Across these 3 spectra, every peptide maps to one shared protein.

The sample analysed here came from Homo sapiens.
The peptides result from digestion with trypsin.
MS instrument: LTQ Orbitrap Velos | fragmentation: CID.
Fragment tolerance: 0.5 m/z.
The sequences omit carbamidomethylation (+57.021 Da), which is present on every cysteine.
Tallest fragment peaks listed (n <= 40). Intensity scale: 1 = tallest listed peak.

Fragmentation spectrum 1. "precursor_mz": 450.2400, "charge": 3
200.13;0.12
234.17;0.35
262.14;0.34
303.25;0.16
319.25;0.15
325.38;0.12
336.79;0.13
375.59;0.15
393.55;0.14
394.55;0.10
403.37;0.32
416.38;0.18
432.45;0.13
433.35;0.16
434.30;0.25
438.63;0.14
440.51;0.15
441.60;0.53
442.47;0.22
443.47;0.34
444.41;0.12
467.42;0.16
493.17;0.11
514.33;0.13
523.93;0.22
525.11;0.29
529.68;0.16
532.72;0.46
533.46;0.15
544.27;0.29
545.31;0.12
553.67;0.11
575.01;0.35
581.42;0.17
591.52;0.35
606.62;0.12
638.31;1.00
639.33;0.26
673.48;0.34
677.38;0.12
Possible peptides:
  DRELYQQLQR (high, 98%)
Ions assigned: 303.25 = y2 +QR | 416.38 = y3 +L | 544.27 = y4 +Q | 336.79 = y5 2+ +Q | 514.33 = b4 | 677.38 = b5 +Y | 403.37 = b6 2+ +Q | 467.42 = b7 2+ +Q | 523.93 = b8 2+ +L | 545.31 = y4 M+1

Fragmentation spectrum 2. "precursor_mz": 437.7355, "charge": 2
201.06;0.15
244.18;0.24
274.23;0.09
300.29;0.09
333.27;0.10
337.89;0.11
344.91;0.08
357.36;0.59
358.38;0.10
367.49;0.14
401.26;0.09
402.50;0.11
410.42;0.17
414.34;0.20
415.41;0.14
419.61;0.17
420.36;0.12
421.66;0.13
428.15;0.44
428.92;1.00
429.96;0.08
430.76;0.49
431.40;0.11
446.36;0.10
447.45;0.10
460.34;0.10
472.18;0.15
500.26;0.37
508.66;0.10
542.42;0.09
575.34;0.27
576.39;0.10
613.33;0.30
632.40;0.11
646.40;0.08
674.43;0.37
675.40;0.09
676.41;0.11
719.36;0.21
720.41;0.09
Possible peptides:
  AEVELASR (fairly high, 90%)
Ions assigned: 333.27 = y3 +ASR | 446.36 = y4 +L | 575.34 = y5 +E | 674.43 = y6 +V | 337.89 = y6 2+ | 201.06 = b2 +AE | 300.29 = b3 +V | 542.42 = b5 +EL | 613.33 = b6 +A | 244.18 = y2-H2O | 401.26 = a4 | 428.92 = p-H2O 2+ | 576.39 = y5 M+1 | 675.40 = y6 M+1

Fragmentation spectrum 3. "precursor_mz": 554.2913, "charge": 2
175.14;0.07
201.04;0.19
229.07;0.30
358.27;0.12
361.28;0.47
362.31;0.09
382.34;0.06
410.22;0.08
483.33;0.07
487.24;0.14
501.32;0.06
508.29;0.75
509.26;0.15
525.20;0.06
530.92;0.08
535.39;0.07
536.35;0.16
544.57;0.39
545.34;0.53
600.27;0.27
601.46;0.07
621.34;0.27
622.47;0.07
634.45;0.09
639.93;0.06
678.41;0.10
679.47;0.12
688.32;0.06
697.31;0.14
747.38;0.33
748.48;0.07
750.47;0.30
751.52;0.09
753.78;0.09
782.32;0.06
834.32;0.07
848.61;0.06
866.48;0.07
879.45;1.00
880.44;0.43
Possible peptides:
  VEEELFSVR (high, 99%)
Ions assigned: 175.14 = y1 +R | 361.28 = y3 +SV | 508.29 = y4 +F | 621.34 = y5 +L | 750.47 = y6 +E | 879.45 = y7 +E | 229.07 = b2 +VE | 358.27 = b3 +E | 487.24 = b4 +E | 600.27 = b5 +L | 747.38 = b6 +F | 834.32 = b7 +S | 201.04 = a2 | 545.34 = p-H2O 2+ | 362.31 = y3 M+1 | 509.26 = y4 M+1 | 601.46 = b5 M+1 | 622.47 = y5 M+1 | 748.48 = b6 M+1 | 751.52 = y6 M+1 | 880.44 = y7 M+1

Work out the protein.
Plectin (PLEC, Q15149).